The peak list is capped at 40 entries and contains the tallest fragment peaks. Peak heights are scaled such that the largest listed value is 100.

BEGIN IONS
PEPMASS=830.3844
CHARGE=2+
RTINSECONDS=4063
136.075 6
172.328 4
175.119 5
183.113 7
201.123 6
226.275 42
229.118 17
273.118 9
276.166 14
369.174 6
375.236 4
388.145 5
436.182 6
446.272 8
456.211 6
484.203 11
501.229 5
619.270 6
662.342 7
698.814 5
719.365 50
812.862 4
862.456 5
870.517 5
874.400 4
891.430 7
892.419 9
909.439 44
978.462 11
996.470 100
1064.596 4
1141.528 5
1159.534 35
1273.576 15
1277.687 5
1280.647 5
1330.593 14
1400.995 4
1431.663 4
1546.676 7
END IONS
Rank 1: LDTGNYSW[Trp->Kynurenin]GSEAVTR (prob. 90%)
Molecular formula: C70H106N20O27 | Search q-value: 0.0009 | Protein match: 40S ribosomal protein S8 (CHLRE_06g272800v5, A8HVQ1) | Location: 61-75 | Taxon: Chlamydomonas reinhardtii | Neutral mass: 1658.754 Da | Order not shown by the fragments: S10-E11
Annotated peaks: 175.119: y1+; 276.166: y2+; 375.236: y3+; 446.272: y4+; 662.342: y6+; 719.365: y7+; 909.439: y8+; 996.470: y9+; 1159.534: y10+; 1273.576: y11+; 1330.593: y12+; 1546.676: y14+; 229.118: b2+; 501.229: b5+; 891.430: y8-H2O+; 892.419: y8-NH3+; 978.462: y9-H2O+; 1141.528: y10-H2O+; 369.174: b4-H2O+; 484.203: b5-NH3+; 201.123: a2+; 273.118: int(TGN); 388.145: int(DTGN); 436.182: int(TGNY); 136.075: imm Y

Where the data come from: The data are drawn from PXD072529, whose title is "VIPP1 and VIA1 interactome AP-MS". Organisms in this study: Synechocystis sp. PCC 6803 and Chlamydomonas reinhardtii. The study identifies interaction partners of the chloroplast protein VIA1 and the thylakoid remodelling factor VIPP1, using FLAG and anti-VIPP1 co-immunoprecipitation with mass spectrometry in Chlamydomonas reinhardtii under standard and high light, in wild type and via1 backgrounds, with bead-only or untagged controls. A FLAG IP of a tagged VIA1 ortholog in Synechocystis sp. PCC 6803 tests conservation. Sample conditions: extract: co-immunoprecipitation eluate, in-gel trypsin digest. Proteolysis: trypsin. For these spectra the fragmentation method was HCD.